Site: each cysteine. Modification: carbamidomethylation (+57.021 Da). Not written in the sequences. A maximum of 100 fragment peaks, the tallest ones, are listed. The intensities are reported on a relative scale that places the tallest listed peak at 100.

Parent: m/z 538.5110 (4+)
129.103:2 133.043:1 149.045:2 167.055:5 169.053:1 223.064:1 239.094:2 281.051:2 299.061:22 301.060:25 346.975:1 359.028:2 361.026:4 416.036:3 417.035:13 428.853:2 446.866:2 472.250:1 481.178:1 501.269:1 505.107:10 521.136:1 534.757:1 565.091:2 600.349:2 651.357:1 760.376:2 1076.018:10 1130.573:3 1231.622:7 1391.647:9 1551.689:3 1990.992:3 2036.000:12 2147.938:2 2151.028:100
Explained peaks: y8++ = 501.27, y9 +E = 1130.57, y10 +T = 1231.62, y11 +C = 1391.65, y12 +C = 1551.69, y16 = 2036.00, b4 = 472.25, b5 +K = 600.35, b6 +C = 760.38, precursor++ = 1076.02, precursor = 2151.03, Imm-C(cam) = 133.04
Interpretation: DRVTKCCTESLVNRRPC (0.90)
Mods: only the fixed ones
Theoretical neutral mass: 2150.0143 Da
Precursor error: +0.3 ppm
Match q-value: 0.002
Protein: Albumin (ALB, P02768)
Species: Homo sapiens
Precursor neutral mass: 2150.015 Da
Stretches of unproven order: R2-T4, S10-C17

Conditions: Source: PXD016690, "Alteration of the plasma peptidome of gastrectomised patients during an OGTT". The analysed material came from Homo sapiens. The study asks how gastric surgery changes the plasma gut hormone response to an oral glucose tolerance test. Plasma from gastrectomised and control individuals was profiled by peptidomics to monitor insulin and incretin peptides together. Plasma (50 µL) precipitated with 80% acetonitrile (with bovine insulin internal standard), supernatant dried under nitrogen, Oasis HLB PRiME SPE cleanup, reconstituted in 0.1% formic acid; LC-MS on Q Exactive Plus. Sample conditions: material: blood plasma; extract: acetonitrile precipitation and HLB solid-phase extraction (peptides). A protease was not used on the sample before the peptides were measured.